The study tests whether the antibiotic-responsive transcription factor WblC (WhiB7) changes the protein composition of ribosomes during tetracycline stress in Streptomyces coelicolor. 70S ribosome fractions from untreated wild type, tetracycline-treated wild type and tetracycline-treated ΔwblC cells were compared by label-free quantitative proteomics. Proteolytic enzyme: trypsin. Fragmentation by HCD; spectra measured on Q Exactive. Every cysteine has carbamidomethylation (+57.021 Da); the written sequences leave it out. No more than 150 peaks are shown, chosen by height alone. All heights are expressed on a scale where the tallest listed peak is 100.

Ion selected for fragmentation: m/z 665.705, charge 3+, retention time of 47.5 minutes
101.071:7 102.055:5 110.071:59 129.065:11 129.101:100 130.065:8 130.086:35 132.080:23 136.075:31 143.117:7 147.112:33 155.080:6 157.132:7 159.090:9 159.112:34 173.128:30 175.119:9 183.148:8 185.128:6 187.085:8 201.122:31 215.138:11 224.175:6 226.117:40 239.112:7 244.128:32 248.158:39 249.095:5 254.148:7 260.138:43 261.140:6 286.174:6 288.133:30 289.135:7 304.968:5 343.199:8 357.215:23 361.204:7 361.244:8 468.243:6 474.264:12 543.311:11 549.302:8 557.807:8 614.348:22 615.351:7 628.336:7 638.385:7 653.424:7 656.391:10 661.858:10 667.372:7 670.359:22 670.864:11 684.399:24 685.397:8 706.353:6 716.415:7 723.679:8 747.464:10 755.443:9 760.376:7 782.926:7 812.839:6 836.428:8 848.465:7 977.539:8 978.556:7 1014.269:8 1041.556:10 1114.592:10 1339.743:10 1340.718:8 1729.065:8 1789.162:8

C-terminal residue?
K (lysine).

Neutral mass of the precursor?
Subtract 1.00728 from the m/z and multiply the result by 3: 1994.093 Da.

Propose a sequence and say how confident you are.
1) LSVDKLPQHTELTTALTK [99%]

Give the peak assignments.
y(1) = 147.112, y(2) = 248.158, y(3) = 361.244, y(7) = 747.464, y(9) = 977.539, y(10) = 1114.592, y(10)^2 = 557.807, y(12)^2 = 670.359, y(15)^2 = 848.465, b(2) = 201.122, b(5) = 543.311, b(6) = 656.391, y(1)-H2O = 129.101, y(1)-NH3 = 130.086, y(10)-NH3^2 = 549.302, y(12)-NH3^2 = 661.858, b(6)-H2O = 638.385, a(2) = 173.128, internal TAL = 286.174, internal VDK = 343.199, internal PQHTEL = 706.353, Imm-Q = 101.071, Imm-E = 102.055, Imm-H = 110.071, y(12)^2 M+1 = 670.864

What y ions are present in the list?
y1, y2, y3, y7, y9, y10, y12 and y15.